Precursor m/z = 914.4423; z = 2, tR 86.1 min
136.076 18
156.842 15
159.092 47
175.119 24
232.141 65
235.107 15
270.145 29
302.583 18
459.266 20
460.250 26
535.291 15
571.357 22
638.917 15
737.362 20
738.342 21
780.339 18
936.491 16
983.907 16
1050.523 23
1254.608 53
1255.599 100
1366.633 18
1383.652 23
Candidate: SSLSAQGFDVVYDINGR - 0.90
Modifications: none; Precursor error: -5.4 ppm; Bonds covered: 6 of 16; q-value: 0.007; Source protein: NAD-dependent epimerase/dehydratase domain-containing protein (KK1_010573, A0A151TWC4); Residues: 125-141; Protein's organism: Cajanus cajan; Precursor neutral mass: 1826.870 Da; Order not fixed by the main ion series: S1-F8, D9-V11, I14-N15
Peak assignments: {"232.141": "y2", "1254.608": "b12", "270.145": "b3-H2O", "175.119": "y1", "1050.523": "y9", "737.362": "y6", "459.266": "y4", "136.076": "imm(Y)"}

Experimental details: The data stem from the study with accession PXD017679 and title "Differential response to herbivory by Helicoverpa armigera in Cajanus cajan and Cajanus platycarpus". The sample was taken from Cajanus cajan. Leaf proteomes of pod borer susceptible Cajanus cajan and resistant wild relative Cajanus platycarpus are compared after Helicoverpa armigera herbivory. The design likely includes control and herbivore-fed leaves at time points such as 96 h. The sample: material: leaf. The peptides come from proteins digested with trypsin. Source instrument: Q Exactive HF.